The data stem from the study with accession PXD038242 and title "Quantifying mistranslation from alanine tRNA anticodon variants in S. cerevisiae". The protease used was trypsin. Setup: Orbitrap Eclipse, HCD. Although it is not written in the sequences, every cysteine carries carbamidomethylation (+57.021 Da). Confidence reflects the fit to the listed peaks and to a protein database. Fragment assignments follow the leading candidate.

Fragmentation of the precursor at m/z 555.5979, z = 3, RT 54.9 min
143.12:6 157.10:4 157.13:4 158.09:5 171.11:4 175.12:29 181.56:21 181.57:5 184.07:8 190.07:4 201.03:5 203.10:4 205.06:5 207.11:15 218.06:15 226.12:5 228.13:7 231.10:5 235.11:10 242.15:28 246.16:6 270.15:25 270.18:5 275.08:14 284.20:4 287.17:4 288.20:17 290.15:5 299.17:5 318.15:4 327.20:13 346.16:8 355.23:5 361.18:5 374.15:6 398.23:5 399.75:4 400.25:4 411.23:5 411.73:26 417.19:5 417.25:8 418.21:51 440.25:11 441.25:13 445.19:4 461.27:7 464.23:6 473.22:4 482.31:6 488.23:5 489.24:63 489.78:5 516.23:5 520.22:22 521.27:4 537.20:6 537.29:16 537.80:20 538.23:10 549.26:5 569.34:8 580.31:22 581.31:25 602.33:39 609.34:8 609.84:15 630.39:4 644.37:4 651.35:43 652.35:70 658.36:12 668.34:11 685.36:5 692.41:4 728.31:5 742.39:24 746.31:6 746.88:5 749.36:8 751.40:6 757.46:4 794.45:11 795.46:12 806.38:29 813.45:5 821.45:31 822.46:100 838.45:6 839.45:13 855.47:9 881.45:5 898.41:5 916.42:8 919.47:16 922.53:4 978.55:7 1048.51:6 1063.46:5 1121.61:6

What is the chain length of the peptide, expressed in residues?
17 residues.

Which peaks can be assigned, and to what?
489.24 -> y5, 418.21 -> y4, 602.33 -> y6, 806.38 -> y8, 175.12 -> y1, 242.15 -> internal VAA, 742.39 -> y8-CH4SO, 919.47 -> y9, 218.06 -> b2, 275.08 -> b3, 855.47 -> y9-CH4SO, 749.36 -> y7, 346.16 -> a4, 916.42 -> b10, 228.13 -> internal GVA, 746.31 -> b8, 1048.51 -> y10, 374.15 -> b4, 685.36 -> y7-CH4SO, 728.31 -> b8-H2O, 488.23 -> a6, 299.17 -> internal GVAA, 417.19 -> a5, 898.41 -> b10-H2O, 1063.46 -> b11, 158.09 -> y1-NH3, 516.23 -> b6, 290.15 -> y2, 361.18 -> y3, 190.07 -> a2, 445.19 -> b5, 318.15 -> internal LGM[Oxidation]

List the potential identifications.
GCGVAATELGM[Oxidation]LAGADR
Est. probability: 0.99

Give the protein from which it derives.
2-isopropylmalate synthase 2, mitochondrial (LEU9, Q12166), residues 280 to 296; the same sequence is also encoded elsewhere (other genes: 1).

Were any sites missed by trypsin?
None present.

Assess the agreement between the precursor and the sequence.
The m/z should be 555.5959 in theory, so the error is +3.6 ppm.

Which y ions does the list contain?
y1, y2, y3, y4, y5, y6, y7, y8, y9 and y10.